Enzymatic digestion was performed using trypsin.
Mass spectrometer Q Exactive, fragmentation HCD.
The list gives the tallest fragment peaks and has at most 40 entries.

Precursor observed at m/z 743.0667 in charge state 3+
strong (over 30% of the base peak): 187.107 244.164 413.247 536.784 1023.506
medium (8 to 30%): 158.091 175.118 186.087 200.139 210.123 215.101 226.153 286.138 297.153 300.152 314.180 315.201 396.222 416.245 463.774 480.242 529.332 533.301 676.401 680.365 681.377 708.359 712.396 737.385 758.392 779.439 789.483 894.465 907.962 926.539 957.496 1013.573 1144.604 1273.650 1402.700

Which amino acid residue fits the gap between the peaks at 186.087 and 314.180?
A difference of 128.093 is observed; it matches lysine (K), residue mass 128.095.

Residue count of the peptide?
Residues: 20.

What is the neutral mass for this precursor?
Taking the proton mass 1.00728 off the m/z and then multiplying by 3 gives 2226.178 Da.

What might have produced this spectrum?
NAKVDAILEEMSHLFLTAPK (0.99)

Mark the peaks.
* 158.091 = a_2
* 186.087 = b_2
* 187.107 = VD-CO internal
* 200.139 = AK internal
* 215.101 = VD internal
* 226.153 = y_2-H2O
* 244.164 = y_2
* 286.138 = VDA internal
* 297.153 = b_3-NH3
* 300.152 = DAI internal
* 314.180 = b_3
* 315.201 = y_3
* 396.222 = b_4-NH3
* 413.247 = b_4
* 416.245 = y_4
* 463.774 = y_8^2
* 529.332 = y_5
* 676.401 = y_6
* 712.396 = b_7
* 737.385 = precursor-NH3^3
* 758.392 = y_13^2
* 789.483 = y_7
* 907.962 = y_16^2
* 926.539 = y_8
* 957.496 = y_17^2
* 1013.573 = y_9
* 1144.604 = y_10
* 1273.650 = y_11
* 1402.700 = y_12